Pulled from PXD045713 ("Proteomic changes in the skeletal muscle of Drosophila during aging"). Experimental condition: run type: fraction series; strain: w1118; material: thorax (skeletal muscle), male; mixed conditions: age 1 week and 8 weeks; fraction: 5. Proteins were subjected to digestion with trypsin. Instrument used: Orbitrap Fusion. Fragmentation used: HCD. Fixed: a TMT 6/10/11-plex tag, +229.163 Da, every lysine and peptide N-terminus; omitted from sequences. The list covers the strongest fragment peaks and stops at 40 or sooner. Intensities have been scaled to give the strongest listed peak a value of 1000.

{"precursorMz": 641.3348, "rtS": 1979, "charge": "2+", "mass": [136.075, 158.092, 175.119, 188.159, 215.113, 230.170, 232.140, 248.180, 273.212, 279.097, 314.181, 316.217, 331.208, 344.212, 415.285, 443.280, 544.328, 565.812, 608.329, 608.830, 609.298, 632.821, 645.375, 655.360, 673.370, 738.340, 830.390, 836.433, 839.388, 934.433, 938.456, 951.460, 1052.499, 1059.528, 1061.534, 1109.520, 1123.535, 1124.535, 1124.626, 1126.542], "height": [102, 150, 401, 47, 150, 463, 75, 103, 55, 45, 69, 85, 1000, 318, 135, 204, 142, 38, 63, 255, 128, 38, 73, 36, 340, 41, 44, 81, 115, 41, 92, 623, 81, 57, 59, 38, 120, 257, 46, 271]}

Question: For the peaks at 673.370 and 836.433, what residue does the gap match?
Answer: Gap of 163.063 observed, consistent with residue mass 163.063 for tyrosine (Y).

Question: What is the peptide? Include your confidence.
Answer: NVTEYDVGR [almost certain, 99%]

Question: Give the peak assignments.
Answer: immonium Y = 136.075, y1-17 = 158.092, y1 = 175.119, y2-17 = 215.113, cleaved tag = 230.170, y2 = 232.140, int YD = 279.097, y3-17 = 314.181, a1 = 316.217, y3 = 331.208, b1 = 344.212, a2 = 415.285, b2 = 443.280, b3 = 544.328, y5 = 609.298, precursor-17(2+) = 632.821, a4 = 645.375, b4-18 = 655.360, b4 = 673.370, y6 = 738.340, b5 = 836.433, y7 = 839.388, b6-17 = 934.433, y8 = 938.456, b6 = 951.460

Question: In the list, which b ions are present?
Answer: b1, b2, b3, b4, b5 and b6.

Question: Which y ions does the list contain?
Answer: y1, y2, y3, y5, y6, y7 and y8.